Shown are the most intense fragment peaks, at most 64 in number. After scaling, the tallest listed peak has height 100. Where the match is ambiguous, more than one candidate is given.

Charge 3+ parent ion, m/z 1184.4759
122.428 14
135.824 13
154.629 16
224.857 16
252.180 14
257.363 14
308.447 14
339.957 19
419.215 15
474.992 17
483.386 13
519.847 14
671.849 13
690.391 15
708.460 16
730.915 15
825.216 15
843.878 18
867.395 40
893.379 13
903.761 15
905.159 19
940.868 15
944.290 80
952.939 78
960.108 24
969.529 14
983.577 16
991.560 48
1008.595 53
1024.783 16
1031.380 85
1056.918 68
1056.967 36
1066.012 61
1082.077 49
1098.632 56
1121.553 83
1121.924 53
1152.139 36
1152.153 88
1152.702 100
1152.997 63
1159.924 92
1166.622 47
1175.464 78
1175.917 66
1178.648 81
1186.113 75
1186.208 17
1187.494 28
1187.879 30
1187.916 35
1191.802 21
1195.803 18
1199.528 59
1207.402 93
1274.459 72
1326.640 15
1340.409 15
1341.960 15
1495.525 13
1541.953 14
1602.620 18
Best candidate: T(ph)EDGGEFEEGASENNAKESSPEKEAEEGC(cam)PEK with an M+1 precursor [30%]; alternatively TEDGGEFEEGASENNAKESS(ph)PEKEAEEGC(cam)PEK with an M+1 precursor [10%]; alternatively TEDGGEFEEGASENNAKES(ph)SPEKEAEEGC(cam)PEK with an M+1 precursor [5%]
These differ only in where the modification sits.
What each peak is, taking the likeliest candidate:
122.428 14 unknown
135.824 13 unknown
154.629 16 unknown
224.857 16 unknown
252.180 14 unknown
257.363 14 unknown
308.447 14 unknown
339.957 19 unknown
419.215 15 unknown
474.992 17 unknown
483.386 13 unknown
519.847 14 unknown
671.849 13 unknown
690.391 15 unknown
708.460 16 unknown
730.915 15 unknown
825.216 15 unknown
843.878 18 unknown
867.395 40 unknown
893.379 13 unknown
903.761 15 unknown
905.159 19 unknown
940.868 15 unknown
944.290 80 unknown
952.939 78 y17^2
960.108 24 unknown
969.529 14 unknown
983.577 16 unknown
991.560 48 unknown
1008.595 53 unknown
1024.783 16 unknown
1031.380 85 b19^2
1056.918 68 unknown
1056.967 36 unknown
1066.012 61 unknown
1082.077 49 unknown
1098.632 56 unknown
1121.553 83 unknown
1121.924 53 unknown
1152.139 36 unknown
1152.153 88 unknown
1152.702 100 unknown
1152.997 63 unknown
1159.924 92 unknown
1166.622 47 unknown
1175.464 78 unknown
1175.917 66 unknown
1178.648 81 unknown
1186.113 75 unknown
1186.208 17 unknown
1187.494 28 unknown
1187.879 30 unknown
1187.916 35 unknown
1191.802 21 unknown
1195.803 18 unknown
1199.528 59 unknown
1207.402 93 unknown
1274.459 72 unknown
1326.640 15 unknown
1340.409 15 unknown
1341.960 15 unknown
1495.525 13 unknown
1541.953 14 unknown
1602.620 18 unknown

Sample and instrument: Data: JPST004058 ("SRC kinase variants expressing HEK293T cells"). Sample species: Homo sapiens. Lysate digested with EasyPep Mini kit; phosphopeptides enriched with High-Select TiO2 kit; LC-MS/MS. Sample conditions: strain: HEK293T; material: cell lysate; extract: TiO2 phosphopeptide enrichment. Proteins were subjected to digestion with trypsin.